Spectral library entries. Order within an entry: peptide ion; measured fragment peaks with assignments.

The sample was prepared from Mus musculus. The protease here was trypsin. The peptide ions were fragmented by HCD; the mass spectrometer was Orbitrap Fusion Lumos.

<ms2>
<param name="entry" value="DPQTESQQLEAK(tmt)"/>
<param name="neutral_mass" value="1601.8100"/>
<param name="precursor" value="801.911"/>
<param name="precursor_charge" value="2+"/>
<masses>138.0546 152.0566 155.0815 178.1974 178.2039 185.0918 193.0605 195.0764 198.1238 212.1027 213.0869 216.0979 226.1185 230.1133 230.1700 231.0976 283.1404 306.1089 309.1192 309.1557 313.2442 323.1350 327.1299 330.2703 341.1456 344.1562 347.1353 376.2757 386.2596 407.1559 424.1830 442.1928 447.3130 451.2515 487.3072 553.2248 558.3444 575.3713 576.3555 615.8102 631.2312 632.3918 673.3252 688.3379 689.4393 726.3470 764.0858 767.4258 770.4056 799.4869 817.4981 928.5328 929.5325 945.5532 946.5594 1015.5651 1032.5886 1033.5916 1144.6205 1161.6317 1162.6350 1262.6813 1263.6809 1374.7189</masses>
<heights>6 5 6 11 77 29 5 7 5 8 16 7 24 13 77 7 5 7 6 10 5 10 9 5 21 6 5 90 5 5 17 12 100 10 5 11 16 5 59 6 5 9 13 6 54 6 5 6 7 6 24 10 15 9 18 5 26 53 9 18 28 11 34 7</heights>
<label>"" "" "" "" "" "a2" "" "b2-H2O" "PQ-CO internal" "QT-H2O internal" "b2" "SQ internal" "PQ internal" "QT internal" "cleaved tag" "TE internal" "" "" "" "" "" "b3-H2O" "" "" "b3" "SQQ internal" "" "y1" "" "" "b4-H2O" "b4" "y2" "" "" "b5-H2O" "y3-H2O" "" "y3" "" "" "" "" "" "y4" "" "" "" "" "y5-H2O" "y5" "y6-NH3" "" "y6" "" "y7-NH3" "y7" "" "" "y8" "" "y9" "" ""</label>
</ms2>
Chance of being right: 0.99

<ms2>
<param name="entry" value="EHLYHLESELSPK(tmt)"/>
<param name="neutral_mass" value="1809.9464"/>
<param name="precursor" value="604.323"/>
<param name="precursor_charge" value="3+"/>
<masses>178.2029 184.0967 217.0819 221.1032 230.1701 237.1677 247.1287 249.0981 251.1502 263.1917 267.1088 286.1398 301.1296 304.1504 317.6586 330.1660 331.6559 340.6613 362.1824 376.2758 377.2387 380.1930 397.2035 414.2136 442.2085 452.7196 461.7248 473.3286 487.2302 491.2817 496.2356 505.2410 525.2457 542.3500 543.2563 560.3607 560.7567 577.3297 634.3096 652.3204 656.3403 662.3047 673.4445 676.3981 680.3150 704.3930 775.3887 793.3989 805.4407 833.4352 889.5188 904.4268 904.4747 910.4069 922.4411 961.4955 973.4522 978.5200 991.4622 1009.4726 1018.5611 1102.4951 1120.5052 1138.5160</masses>
<heights>10 10 4 8 18 24 11 19 8 4 18 5 6 12 5 4 4 6 10 56 4 16 4 13 4 5 7 100 7 5 12 5 5 5 9 35 5 4 8 6 5 16 12 8 18 14 5 8 6 28 9 5 7 4 5 6 6 6 8 4 3 4 9 8</heights>
<label>"" "" "ES internal" "" "cleaved tag" "y2++" "" "b2-H2O" "HL internal" "" "b2" "" "YH internal" "" "" "LES internal" "b5-H2O++" "b5++" "b3-H2O" "y1" "" "b3" "b6++" "HLY internal" "" "b7-H2O++" "b7++" "y2" "" "" "b8-H2O++" "b8++" "b4-H2O" "y3-H2O" "b4" "y3" "b9-H2O++" "" "" "a5" "" "b5-H2O" "y4" "" "b5" "" "b6-H2O" "b6" "" "" "y6" "b7-H2O" "" "" "b7" "" "" "" "b8-H2O" "b8" "y7" "" "b9-H2O" "b9"</label>
</ms2>
Chance of being right: 0.99

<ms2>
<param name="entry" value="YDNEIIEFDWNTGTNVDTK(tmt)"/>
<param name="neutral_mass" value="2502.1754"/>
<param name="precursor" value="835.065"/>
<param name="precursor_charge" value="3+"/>
<masses>120.0806 136.0755 159.0914 169.1333 175.1187 178.1988 178.2054 197.1283 198.0757 201.1229 215.1387 216.0975 226.0821 230.0768 230.1697 231.1126 233.0918 243.1336 244.0924 279.0974 284.1028 298.1388 301.1290 302.1133 342.0928 357.1765 359.1196 374.1348 376.2754 393.1405 409.1717 416.1562 427.1830 459.1517 472.2035 477.3232 494.1889 505.1554 522.1827 574.3401 590.2457 592.3501 635.2672 691.4178 702.3677 805.4621 818.3966 906.5098 932.4234 933.4229 945.5182 963.5298 1046.5690 1064.5775 1079.4905 1080.4933 1081.4967 1160.6091 1178.6223 1242.5465 1243.5530 1244.5588 1343.6274 1440.6805</masses>
<heights>17 43 33 22 13 52 65 15 9 7 7 16 10 11 35 6 7 12 20 13 10 6 8 6 6 9 17 8 47 14 6 6 6 7 7 67 6 9 33 11 16 100 10 29 11 24 10 13 6 9 13 33 6 13 6 16 19 9 7 6 22 38 7 6</heights>
<label>"imm F" "imm Y" "imm W" "" "" "" "" "" "" "" "EI-CO internal" "NT internal" "NE-H2O internal" "DN internal" "cleaved tag" "" "" "EI internal" "NE internal" "b2" "" "" "WN internal" "DW internal" "" "NEI internal" "DNE internal" "" "y1" "b3" "" "DWN internal" "" "" "DNEI internal" "y2" "a4" "b4-NH3" "b4" "y3-H2O" "" "y3" "b5" "y4" "" "y5" "" "y6" "" "" "y7-H2O" "y7" "y8-H2O" "y8" "" "" "" "y9-H2O" "y9" "" "" "" "" ""</label>
</ms2>
Chance of being right: 0.99

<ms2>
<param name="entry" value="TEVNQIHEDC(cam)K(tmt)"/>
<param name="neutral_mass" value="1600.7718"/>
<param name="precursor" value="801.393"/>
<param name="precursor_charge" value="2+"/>
<masses>132.0767 136.0756 178.2031 203.1025 213.0869 214.1186 226.0820 230.1700 231.0974 231.1449 239.1137 243.1086 251.1501 267.1087 312.1555 325.1505 330.1660 342.1772 356.1930 364.1256 376.2757 380.1930 382.1358 399.1870 426.1985 444.2087 459.2213 461.2351 515.7632 536.3064 537.2297 554.2571 555.2398 562.2740 570.7871 571.2787 572.2675 574.2686 619.2957 634.3063 636.8139 651.3331 661.3058 685.3514 688.2711 718.3218 760.3057 762.3185 762.3655 780.3756 790.3596 792.8785 794.4158 822.4097 882.3960 899.4266 917.4340 927.4181 951.4518 1030.5177 1040.5013 1141.5494 1158.5764 1272.6172</masses>
<heights>3 3 14 14 2 7 3 16 42 4 3 14 3 4 3 3 14 12 4 2 11 2 2 2 2 9 23 6 3 47 3 3 3 2 2 3 12 3 2 2 5 40 2 3 3 5 5 2 8 59 5 3 2 3 2 3 100 5 3 26 5 5 4 6</heights>
<label>"" "" "" "a2" "b2-H2O" "VN internal" "" "cleaved tag" "b2" "" "HE-CO internal" "NQ internal" "IH internal" "HE internal" "b3-H2O" "" "b3" "VNQ internal" "NQI internal" "HED-H2O internal" "y1" "IHE internal" "HED internal" "" "b4-H2O" "b4" "y5++" "" "y6++" "y2" "" "b5-H2O" "b5-NH3" "" "y7-H2O++" "y7-NH3++" "b5" "" "" "y3-NH3" "y8++" "y3" "" "b6" "" "" "" "" "y4-H2O" "y4" "" "p-NH3++" "a7" "b7" "" "y5-H2O" "y5" "" "b8" "y6" "" "y7-NH3" "y7" "y8"</label>
</ms2>
Chance of being right: 0.99

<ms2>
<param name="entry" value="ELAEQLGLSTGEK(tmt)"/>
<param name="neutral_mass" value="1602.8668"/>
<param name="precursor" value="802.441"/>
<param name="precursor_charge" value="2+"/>
<masses>173.0921 178.1991 178.2059 197.1285 201.0870 214.1550 215.1391 225.1234 230.1702 240.0979 241.0818 242.1500 243.1339 258.1086 268.1657 296.1607 299.1717 300.1555 311.1352 311.1969 314.1712 329.1459 353.1824 354.1662 367.2342 371.1926 376.2761 382.2341 395.2292 397.2083 410.2037 424.2191 425.2033 442.2300 443.2140 460.2405 472.3260 482.2251 505.3187 541.2436 553.2623 559.2540 562.3401 571.2725 572.3326 587.2491 605.2601 633.2546 645.3777 663.3878 666.3459 714.3986 732.4094 750.4197 863.5034 884.5029 902.5146 920.5250 1015.5992 1033.6088 1143.6561 1144.6405 1161.6667 1290.7094</masses>
<heights>4 3 2 6 20 3 18 6 18 8 2 4 15 10 5 9 2 2 4 2 8 12 5 4 2 5 26 3 2 4 3 2 7 6 4 2 6 3 9 3 4 4 34 3 2 3 2 3 2 33 3 6 6 80 22 2 7 100 3 37 2 7 9 3</heights>
<label>"AE-CO internal" "" "" "" "AE internal" "QL-CO internal" "a2" "b2-H2O" "cleaved tag" "EQ-H2O internal" "" "QL internal" "b2" "EQ internal" "" "b3-H2O" "QLG internal" "" "AEQ-H2O internal" "" "b3" "AEQ internal" "EQL-H2O internal" "" "" "EQL internal" "y1" "" "" "" "" "" "b4-H2O" "LAEQ internal" "b4" "" "" "" "y2" "" "b5-H2O" "" "y3" "b5" "y9-H2O++" "" "" "" "y4-H2O" "y4" "b6-H2O" "" "y5-H2O" "y5" "y6" "" "y7-H2O" "y7" "y8-H2O" "y8" "y9-H2O" "y9-NH3" "y9" "y10"</label>
</ms2>
Chance of being right: 0.99